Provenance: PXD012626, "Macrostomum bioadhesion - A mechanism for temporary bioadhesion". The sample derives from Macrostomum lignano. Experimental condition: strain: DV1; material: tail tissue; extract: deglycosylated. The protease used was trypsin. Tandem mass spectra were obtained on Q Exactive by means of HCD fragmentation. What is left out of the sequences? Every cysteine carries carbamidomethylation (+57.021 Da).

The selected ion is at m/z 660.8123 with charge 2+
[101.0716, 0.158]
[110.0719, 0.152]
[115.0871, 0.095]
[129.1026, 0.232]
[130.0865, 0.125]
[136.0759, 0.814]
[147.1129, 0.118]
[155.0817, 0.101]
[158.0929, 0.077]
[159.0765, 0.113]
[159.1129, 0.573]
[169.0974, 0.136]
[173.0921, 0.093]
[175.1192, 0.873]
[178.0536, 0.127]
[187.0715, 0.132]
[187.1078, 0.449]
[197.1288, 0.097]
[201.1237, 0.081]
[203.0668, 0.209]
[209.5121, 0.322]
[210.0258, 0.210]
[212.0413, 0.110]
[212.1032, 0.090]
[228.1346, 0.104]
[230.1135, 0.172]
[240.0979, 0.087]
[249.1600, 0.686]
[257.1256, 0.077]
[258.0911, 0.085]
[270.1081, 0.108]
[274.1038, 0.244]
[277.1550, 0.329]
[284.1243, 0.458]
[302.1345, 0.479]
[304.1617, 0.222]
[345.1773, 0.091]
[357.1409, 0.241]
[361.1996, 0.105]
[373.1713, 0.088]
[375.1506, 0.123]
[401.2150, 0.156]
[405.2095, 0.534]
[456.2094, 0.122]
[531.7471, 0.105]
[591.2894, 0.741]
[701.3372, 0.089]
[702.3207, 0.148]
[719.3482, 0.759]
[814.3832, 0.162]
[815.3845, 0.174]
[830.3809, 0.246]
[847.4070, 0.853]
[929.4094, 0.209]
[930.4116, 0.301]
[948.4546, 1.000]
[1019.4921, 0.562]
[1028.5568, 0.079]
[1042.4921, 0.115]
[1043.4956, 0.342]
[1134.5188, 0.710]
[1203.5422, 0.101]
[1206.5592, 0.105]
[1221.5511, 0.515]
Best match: VSDATQQWTER, 99%
PTMs: none
Formula: C55H85N17O21
Mass error: -0.4 ppm
Backbone bonds with an ion: 10 of 10
Measured neutral mass: 1319.610 Da
Fragment matches:
101.0716	Q immonium
155.0817	AT-H2O internal
158.0929	y_1-NH3
159.0765	DA-CO internal
159.1129	a_2
169.0974	b_2-H2O
173.0921	AT internal
175.1192	y_1
187.0715	DA internal
187.1078	b_2
203.0668	SD internal
212.1032	TQ-H2O internal
230.1135	TQ internal
257.1256	QQ internal
274.1038	SDA internal
284.1243	b_3-H2O
302.1345	b_3
304.1617	y_2
345.1773	a_4
373.1713	b_4
375.1506	SDAT internal
405.2095	y_3
456.2094	b_5-H2O
591.2894	y_4
701.3372	y_5-H2O
702.3207	y_5-NH3
719.3482	y_5
830.3809	y_6-NH3
847.4070	y_6
948.4546	y_7
1019.4921	y_8
1134.5188	y_9
1203.5422	y_10-H2O
1221.5511	y_10
Further peaks fit a co-eluting peptide: IYIDANNNPER/2 at m/z 659.82, with b_2 277.1550, y_3 401.2150, y_7 814.3832, y_8 929.4094, y_9 1042.4921